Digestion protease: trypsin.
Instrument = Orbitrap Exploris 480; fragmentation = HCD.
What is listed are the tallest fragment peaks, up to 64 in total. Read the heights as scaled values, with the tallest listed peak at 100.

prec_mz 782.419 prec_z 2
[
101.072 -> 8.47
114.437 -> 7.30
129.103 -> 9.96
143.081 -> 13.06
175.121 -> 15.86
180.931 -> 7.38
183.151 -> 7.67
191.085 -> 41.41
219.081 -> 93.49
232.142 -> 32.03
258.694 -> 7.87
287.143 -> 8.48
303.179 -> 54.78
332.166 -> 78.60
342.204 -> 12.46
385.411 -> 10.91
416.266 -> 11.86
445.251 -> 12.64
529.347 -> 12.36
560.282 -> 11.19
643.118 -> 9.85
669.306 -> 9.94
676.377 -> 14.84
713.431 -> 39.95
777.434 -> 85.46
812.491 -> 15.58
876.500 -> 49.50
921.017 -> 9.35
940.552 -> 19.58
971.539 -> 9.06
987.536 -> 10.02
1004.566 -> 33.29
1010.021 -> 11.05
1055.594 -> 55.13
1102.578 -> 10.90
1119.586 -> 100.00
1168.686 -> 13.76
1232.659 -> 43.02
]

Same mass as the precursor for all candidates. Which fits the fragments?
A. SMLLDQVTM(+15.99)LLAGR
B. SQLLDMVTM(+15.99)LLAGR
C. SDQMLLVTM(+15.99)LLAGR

A, peptide SMLLDQVTM(+15.99)LLAGR. Compare the matched b and y ions: 15 for A, 8 for B and 8 for C.

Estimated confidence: 0.99
What each peak is:
101.072,imm. Q
175.121,y1+
191.085,a2+
219.081,b2+
232.142,y2+
303.179,y3+
332.166,b3+
342.204,internal LLD
416.266,y4+
445.251,b4+
529.347,y5+
560.282,b5+
676.377,y6+
713.431,y7-CH4SO+
777.434,y7+
876.500,y8+
987.536,y9-NH3+
1004.566,y9+
1055.594,y10-CH4SO+
1102.578,y10-NH3+
1119.586,y10+
1232.659,y11+